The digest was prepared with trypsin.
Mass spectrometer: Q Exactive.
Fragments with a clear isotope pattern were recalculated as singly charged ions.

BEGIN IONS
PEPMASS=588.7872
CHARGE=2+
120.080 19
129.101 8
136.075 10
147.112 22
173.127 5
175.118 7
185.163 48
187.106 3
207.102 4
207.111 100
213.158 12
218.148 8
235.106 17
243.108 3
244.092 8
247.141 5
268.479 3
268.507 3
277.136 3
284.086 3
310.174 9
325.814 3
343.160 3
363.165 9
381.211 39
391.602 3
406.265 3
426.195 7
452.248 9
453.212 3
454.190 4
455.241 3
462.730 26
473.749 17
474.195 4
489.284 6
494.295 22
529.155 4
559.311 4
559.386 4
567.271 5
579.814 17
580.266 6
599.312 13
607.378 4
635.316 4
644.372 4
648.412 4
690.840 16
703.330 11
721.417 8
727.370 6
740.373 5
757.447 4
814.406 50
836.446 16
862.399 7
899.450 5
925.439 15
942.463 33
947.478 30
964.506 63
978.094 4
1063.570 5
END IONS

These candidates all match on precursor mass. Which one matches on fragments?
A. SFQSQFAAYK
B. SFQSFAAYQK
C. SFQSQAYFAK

SFQSQFAAYK, candidate A.

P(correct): 0.99
Marked peaks: 120.080 F immonium, 129.101 y1-H2O, 136.075 Y immonium, 147.112 y1, 207.111 a2, 235.106 b2, 310.174 y2, 363.165 b3, 381.211 y3, 452.248 y4, 453.212 internal-FAAY, 462.730 y8-H2O++, 580.266 p-NH3++, 599.312 y5, 727.370 y6, 814.406 y7, 925.439 y8-NH3, 942.463 y8